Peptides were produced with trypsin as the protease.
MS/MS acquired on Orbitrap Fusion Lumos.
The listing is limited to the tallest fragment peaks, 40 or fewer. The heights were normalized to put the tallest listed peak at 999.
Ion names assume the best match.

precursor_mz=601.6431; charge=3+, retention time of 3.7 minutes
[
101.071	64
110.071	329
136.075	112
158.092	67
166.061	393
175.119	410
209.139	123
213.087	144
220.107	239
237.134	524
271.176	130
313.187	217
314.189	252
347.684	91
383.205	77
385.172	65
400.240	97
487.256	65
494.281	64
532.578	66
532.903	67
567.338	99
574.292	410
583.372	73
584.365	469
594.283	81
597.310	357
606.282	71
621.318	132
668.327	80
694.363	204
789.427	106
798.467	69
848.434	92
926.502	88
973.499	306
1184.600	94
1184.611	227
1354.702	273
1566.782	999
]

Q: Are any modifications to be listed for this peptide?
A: Negative.

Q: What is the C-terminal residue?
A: R (arginine).

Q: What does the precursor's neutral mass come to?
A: 1801.907 Da; that is (m/z − 1.00728) times 3.

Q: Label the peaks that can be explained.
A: {"imm H": 110.071, "y1-NH3": 158.092, "y1": 175.119, "a2": 209.139, "PD internal": 213.087, "b2": 237.134, "SKP internal": 313.187, "y9++": 487.256, "y5": 574.292, "PDLGPN internal": 594.283, "y12++": 621.318, "y7": 789.427, "y9": 973.499, "y11": 1184.600, "y13": 1354.702, "y15": 1566.782}

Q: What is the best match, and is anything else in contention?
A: VHPDLGPNPSSKPTSNR
P(correct): 0.99

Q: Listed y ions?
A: y1, y5, y7, y9, y11, y12, y13 and y15.

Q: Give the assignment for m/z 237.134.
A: That's b2 at m/z 237.134, in other words the first 2 residues (VH), charge 1+.

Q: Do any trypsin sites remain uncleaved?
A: No, none.

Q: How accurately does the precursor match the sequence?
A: The m/z calculates to 601.6430, so the error is +0.2 ppm.